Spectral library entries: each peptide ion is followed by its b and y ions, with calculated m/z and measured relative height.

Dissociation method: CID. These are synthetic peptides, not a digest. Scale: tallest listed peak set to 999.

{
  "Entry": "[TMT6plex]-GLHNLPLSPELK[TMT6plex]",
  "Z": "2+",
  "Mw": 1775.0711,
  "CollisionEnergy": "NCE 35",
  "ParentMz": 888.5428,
  "mz_array": [1400.810, 1376.810, 1287.726, 1239.751, 1125.708, 1061.630, 1012.624, 974.598, 915.571, 861.514, 802.487, 764.462, 745.451, 715.455, 688.909, 651.378, 644.367, 618.402, 537.335, 489.360, 400.276, 376.276, 287.192],
  "intensity_array": [70, 80, 90, 140, 160, 100, 999, 100, 40, 40, 230, 639, 10, 410, 30, 450, 10, 20, 110, 150, 90, 110, 40],
  "ion": ["b(11)", "y(10)", "b(10)", "y(9)", "y(8)", "b(8)", "y(7)", "b(7)", "y(6)", "b(6)", "y(5)", "b(5)", "y(11)++", "y(4)", "y(10)++", "b(4)", "b(10)++", "y(3)", "b(3)", "y(2)", "b(2)", "y(1)", "b(1)"]
}

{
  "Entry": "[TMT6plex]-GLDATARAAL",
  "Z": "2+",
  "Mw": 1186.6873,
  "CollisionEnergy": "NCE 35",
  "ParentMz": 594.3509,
  "mz_array": [901.510, 788.426, 758.425, 687.387, 673.399, 602.362, 528.804, 515.303, 501.314, 493.285, 457.766, 451.259, 430.277, 400.276, 287.192, 274.176, 203.139],
  "intensity_array": [50, 70, 70, 90, 749, 30, 200, 999, 60, 170, 300, 20, 50, 90, 60, 10, 10],
  "ion": ["y(9)", "y(8)", "b(6)", "b(5)", "y(7)", "y(6)", "b(9)++", "b(3)", "y(5)", "b(8)++", "b(7)++", "y(9)++", "y(4)", "b(2)", "b(1)", "y(3)", "y(2)"]
}

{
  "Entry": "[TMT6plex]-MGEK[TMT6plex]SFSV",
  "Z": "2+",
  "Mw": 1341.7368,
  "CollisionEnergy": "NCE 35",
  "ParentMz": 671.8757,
  "mz_array": [1138.633, 991.565, 982.541, 925.519, 796.477, 613.336, 569.820, 547.275, 496.286, 452.770, 439.219, 418.232, 361.211],
  "intensity_array": [10, 10, 400, 30, 250, 999, 759, 270, 360, 180, 50, 40, 140],
  "ion": ["b(6)", "b(5)", "y(7)", "y(6)", "y(5)", "b(7)++", "b(6)++", "b(3)", "b(5)++", "b(4)++", "y(4)", "b(2)", "b(1)"]
}

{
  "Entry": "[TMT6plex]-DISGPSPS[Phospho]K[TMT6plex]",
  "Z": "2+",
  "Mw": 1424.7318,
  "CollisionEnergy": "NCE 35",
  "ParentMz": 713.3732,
  "mz_array": [1081.549, 1050.471, 968.465, 883.472, 881.433, 824.412, 786.419, 727.359, 699.387, 640.327, 602.335, 545.313, 543.274, 541.278, 484.736, 458.281, 412.709, 376.276, 345.197],
  "intensity_array": [227, 136, 227, 182, 227, 182, 999, 136, 136, 454, 500, 454, 363, 91, 91, 500, 91, 908, 500],
  "ion": ["y(8)", "b(8)", "y(7)", "b(7)", "y(6)", "y(5)", "b(6)", "y(4)", "b(5)", "y(3)", "b(4)", "b(3)", "y(2)", "y(8)++", "y(7)++", "b(2)", "y(5)++", "y(1)", "b(1)"]
}

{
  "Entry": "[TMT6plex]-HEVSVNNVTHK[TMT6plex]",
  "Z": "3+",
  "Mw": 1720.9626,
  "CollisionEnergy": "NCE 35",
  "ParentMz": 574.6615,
  "mz_array": [1209.642, 1108.595, 1009.526, 941.537, 895.484, 827.494, 781.441, 713.451, 682.372, 678.378, 673.854, 614.382, 613.856, 605.325, 595.340, 564.322, 554.801, 520.806, 513.335, 505.267, 496.272, 471.272, 448.245, 414.250, 391.224, 376.276, 367.229, 357.229, 341.690, 307.695, 298.174, 257.171, 248.639],
  "intensity_array": [40, 80, 80, 20, 90, 50, 160, 90, 190, 80, 60, 999, 100, 120, 190, 60, 410, 40, 629, 599, 290, 80, 340, 40, 20, 519, 70, 30, 50, 200, 60, 210, 90],
  "ion": ["b(9)", "b(8)", "b(7)", "y(6)", "b(6)", "y(5)", "b(5)", "y(4)", "b(4)", "y(10)++", "b(10)++", "y(3)", "y(9)++", "b(9)++", "b(3)", "y(8)++", "b(8)++", "y(7)++", "y(2)", "b(7)++", "b(2)", "y(6)++", "b(6)++", "y(5)++", "b(5)++", "y(1)", "b(1)", "y(4)++", "b(4)++", "y(3)++", "b(3)++", "y(2)++", "b(2)++"]
}

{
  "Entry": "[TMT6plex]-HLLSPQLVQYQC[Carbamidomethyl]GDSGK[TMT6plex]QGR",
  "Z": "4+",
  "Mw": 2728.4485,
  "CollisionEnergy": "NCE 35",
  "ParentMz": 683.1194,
  "mz_array": [1117.693, 1069.036, 1025.521, 1018.625, 978.496, 976.994, 934.980, 912.965, 905.541, 877.466, 861.510, 856.423, 852.453, 848.956, 833.446, 806.889, 790.760, 788.416, 777.482, 774.478, 768.940, 750.721, 742.859, 717.457, 713.027, 704.911, 661.328, 651.665, 623.379, 608.979, 597.298, 593.397, 571.284, 559.350, 538.261, 517.283, 509.816, 495.575, 488.772, 480.313, 453.274, 441.221, 431.259, 389.245, 387.743, 367.229, 340.718, 232.140],
  "intensity_array": [50, 10, 50, 60, 40, 50, 30, 310, 80, 20, 60, 609, 40, 40, 50, 999, 60, 10, 20, 30, 90, 30, 799, 40, 130, 120, 709, 190, 290, 100, 230, 190, 90, 380, 70, 120, 749, 190, 50, 50, 450, 10, 120, 10, 10, 40, 40, 10],
  "ion": ["b(8)", "y(17)++", "y(16)++", "b(7)", "b(15)++", "y(15)++", "b(14)++", "y(14)++", "b(6)", "b(13)++", "y(6)", "y(13)++", "b(19)+++", "b(12)++", "b(18)+++", "y(12)++", "b(17)+++", "y(19)+++", "b(5)", "y(5)", "b(11)++", "y(18)+++", "y(11)++", "y(4)", "y(17)+++", "b(10)++", "y(10)++", "y(15)+++", "b(9)++", "y(14)+++", "y(9)++", "b(3)", "y(13)+++", "b(8)++", "y(12)+++", "y(8)++", "b(7)++", "y(11)+++", "y(7)++", "b(2)", "b(6)++", "y(10)+++", "y(6)++", "b(5)++", "y(5)++", "b(1)", "b(4)++", "y(2)"]
}

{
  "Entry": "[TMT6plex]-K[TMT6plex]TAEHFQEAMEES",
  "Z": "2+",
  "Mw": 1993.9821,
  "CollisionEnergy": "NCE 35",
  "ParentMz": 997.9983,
  "mz_array": [1500.821, 1429.784, 1408.568, 1300.741, 1172.683, 1107.441, 1025.614, 970.382, 945.477, 888.555, 880.956, 823.314, 816.434, 759.513, 750.914, 715.396, 695.255, 688.476, 650.874, 587.428],
  "intensity_array": [10, 20, 30, 40, 110, 60, 140, 30, 999, 180, 789, 10, 390, 50, 799, 589, 10, 10, 270, 140],
  "ion": ["b(9)", "b(8)", "y(12)", "b(7)", "b(6)", "y(9)", "b(5)", "y(8)", "b(12)++", "b(4)", "b(11)++", "y(7)", "b(10)++", "b(3)", "b(9)++", "b(8)++", "y(6)", "b(2)", "b(7)++", "b(1)"]
}

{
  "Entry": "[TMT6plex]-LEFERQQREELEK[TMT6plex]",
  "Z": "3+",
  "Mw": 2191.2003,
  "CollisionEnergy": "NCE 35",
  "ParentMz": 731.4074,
  "mz_array": [1288.706, 1160.647, 1032.589, 925.484, 908.973, 904.509, 876.488, 860.963, 844.452, 787.910, 787.428, 748.408, 747.445, 723.389, 658.867, 644.857, 619.365, 618.402, 516.787, 505.318, 472.297, 376.276, 343.254],
  "intensity_array": [62, 62, 94, 94, 375, 125, 343, 219, 156, 624, 31, 531, 219, 999, 62, 187, 219, 500, 62, 187, 312, 531, 156],
  "ion": ["y(8)", "y(7)", "y(6)", "y(12)++", "b(12)++", "b(5)", "y(5)", "y(11)++", "b(11)++", "b(10)++", "y(10)++", "b(4)", "y(4)", "b(9)++", "b(8)++", "y(8)++", "b(3)", "y(3)", "b(6)++", "y(2)", "b(2)", "y(1)", "b(1)"]
}